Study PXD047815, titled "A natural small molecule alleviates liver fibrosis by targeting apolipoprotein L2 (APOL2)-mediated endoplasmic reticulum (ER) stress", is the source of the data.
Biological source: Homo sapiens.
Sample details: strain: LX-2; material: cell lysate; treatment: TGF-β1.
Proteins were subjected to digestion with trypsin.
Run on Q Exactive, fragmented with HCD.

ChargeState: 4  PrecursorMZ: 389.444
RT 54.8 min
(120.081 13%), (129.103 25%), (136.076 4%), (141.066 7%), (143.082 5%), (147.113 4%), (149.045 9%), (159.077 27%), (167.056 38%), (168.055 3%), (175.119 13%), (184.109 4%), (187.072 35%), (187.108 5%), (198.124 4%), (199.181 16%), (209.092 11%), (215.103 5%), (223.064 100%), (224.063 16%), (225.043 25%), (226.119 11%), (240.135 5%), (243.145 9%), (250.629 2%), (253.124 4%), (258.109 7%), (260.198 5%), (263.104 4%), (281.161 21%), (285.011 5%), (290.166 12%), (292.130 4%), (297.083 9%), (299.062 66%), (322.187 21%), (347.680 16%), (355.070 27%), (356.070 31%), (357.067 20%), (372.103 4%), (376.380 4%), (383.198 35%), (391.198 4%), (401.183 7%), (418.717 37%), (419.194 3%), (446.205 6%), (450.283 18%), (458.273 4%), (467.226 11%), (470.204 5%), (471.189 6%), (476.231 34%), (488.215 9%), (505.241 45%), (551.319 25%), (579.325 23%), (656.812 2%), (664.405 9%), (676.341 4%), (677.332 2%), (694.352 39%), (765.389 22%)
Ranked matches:
1. NKFDVDAADEKFR (0.99)
Formula: C68H103N19O23 | Explained intensity: 41% | Protein match: 5'-3' exoribonuclease 2 (XRN2, Q9H0D6) | Protein positions: 523-535 | Order taken from the database: N1-K2, F3-D4
Peak annotations: 175.119 -> y1 | 322.187 -> y2 | 450.283 -> y3 | 579.325 -> y4 | 290.166 -> y4^2+ | 694.352 -> y5 | 347.680 -> y5^2+ | 765.389 -> y6 | 383.198 -> y6^2+ | 418.717 -> y7^2+ | 476.231 -> y8^2+ | 656.812 -> y11^2+ | 243.145 -> b2 | 505.241 -> b4 | 253.124 -> b4^2+ | 281.161 -> y4-H2O^2+ | 676.341 -> y5-H2O | 677.332 -> y5-NH3 | 467.226 -> y8-H2O^2+ | 226.119 -> b2-NH3 | 488.215 -> b4-NH3 | 258.109 -> internal-DAA | 391.198 -> internal-KFD | 120.081 -> Imm-F